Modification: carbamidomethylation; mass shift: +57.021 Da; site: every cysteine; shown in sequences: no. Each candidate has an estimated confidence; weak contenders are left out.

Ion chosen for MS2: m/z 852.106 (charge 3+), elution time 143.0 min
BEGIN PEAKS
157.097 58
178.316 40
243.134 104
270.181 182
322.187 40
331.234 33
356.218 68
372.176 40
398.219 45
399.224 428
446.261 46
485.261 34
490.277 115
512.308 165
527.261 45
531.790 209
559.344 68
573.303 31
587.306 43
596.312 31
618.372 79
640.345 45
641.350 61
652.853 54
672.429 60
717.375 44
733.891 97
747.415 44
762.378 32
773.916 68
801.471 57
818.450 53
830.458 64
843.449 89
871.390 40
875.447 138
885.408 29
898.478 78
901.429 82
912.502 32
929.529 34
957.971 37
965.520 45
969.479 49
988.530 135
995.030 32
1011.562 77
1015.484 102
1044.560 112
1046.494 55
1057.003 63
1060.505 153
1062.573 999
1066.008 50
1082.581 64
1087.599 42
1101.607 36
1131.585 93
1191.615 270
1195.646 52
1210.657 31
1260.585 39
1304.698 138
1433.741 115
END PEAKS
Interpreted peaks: 322.187 [y2 +FR], 762.378 [y6], 1060.505 [y9 +PSN], 1260.585 [y11 +EA], 969.479 [b9], 1195.646 [b11 +LL]
Candidate sequences:
#1 HTGIGFDQLLLVEAPSNPEVDFR	80%
#2 HTGIGFDQLLIVEAPSNPEVDFR	10%
Mass alone cannot separate the I and L versions.
Measured neutral mass: 2553.296 Da

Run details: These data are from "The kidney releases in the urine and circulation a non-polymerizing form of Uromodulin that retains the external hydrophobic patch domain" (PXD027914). The protease used was trypsin. The technique used to fragment the peptides was HCD.